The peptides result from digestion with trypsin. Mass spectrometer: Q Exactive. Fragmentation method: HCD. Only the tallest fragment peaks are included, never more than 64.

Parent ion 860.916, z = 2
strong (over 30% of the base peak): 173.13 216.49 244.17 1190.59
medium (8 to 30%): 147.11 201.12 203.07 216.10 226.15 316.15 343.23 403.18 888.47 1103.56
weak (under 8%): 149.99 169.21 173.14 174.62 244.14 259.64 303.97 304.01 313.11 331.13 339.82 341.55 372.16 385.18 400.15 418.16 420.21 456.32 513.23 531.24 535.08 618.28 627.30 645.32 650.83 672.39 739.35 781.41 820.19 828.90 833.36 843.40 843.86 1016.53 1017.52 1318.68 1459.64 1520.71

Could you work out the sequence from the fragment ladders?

Taking the precursor at m/z 860.916 with its charge of 2+, we get a neutral mass of 1719.817 Da.

y series, reading in from the C-terminus, initial value water plus a proton (19.018):
y1 147.11: +128.09 = K
y2 244.17: +97.06 = P
y3 343.23: +99.06 = V
y4 456.32: +113.09 = L/I
y6 672.39: +216.07 = possibly D + T, or E + S (order not shown)
y8 888.47: +216.08 = possibly D + T, or E + S (order not shown)
y9 1016.53: +128.06 = Q
y10 1103.56: +87.03 = S
y11 1190.59: +87.03 = S
y? 1520.71: +330.12 = unidentified residues
The last y ion falls 200.11 short of MH+, which corresponds to possibly L/I + S, or T + V (order not shown)

b ladder as read from the N-terminus, with a proton (1.007) as the base:
b2 201.12: +200.11 = possibly L/I + S, or T + V (order not shown)
b3 316.15: +115.03 = D
b4 403.18: +87.03 = S
b5 531.24: +128.06 = Q
b6 618.28: +87.04 = S
b8 833.36: +215.08 = possibly N + T, or Q + S (order not shown)

What the steps support is {200.11}DSQSSQ{216.08}{216.07}LVPK; they leave the rest open. I and L are not distinguished.

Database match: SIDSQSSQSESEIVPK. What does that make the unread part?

200.11 Da is SI, whose residues add up to 200.116.
216.08 Da is SE, whose residues add up to 216.075.
216.07 Da is SE, whose residues add up to 216.075.
Whole peptide: calculated 1719.816 Da, measured 1719.817.

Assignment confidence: confident
Annotated peaks: y1 (147.11); y2 (244.17); y3 (343.23); y4 (456.32); y6 (672.39); y8 (888.47); y9 (1016.53); y10 (1103.56); y11 (1190.59); y14 (1520.71); b2 (201.12); b3 (316.15); b4 (403.18); b5 (531.24); b6 (618.28); b8 (833.36); y2-18 (226.15); y12-18(2+) (650.83); b4-18 (385.18); b5-18 (513.23); b14-18 (1459.64); a2 (173.13); int DS (203.07); int SQ (216.10); int DSQ-18 (313.11); int DSQ (331.13); int DSQS (418.16)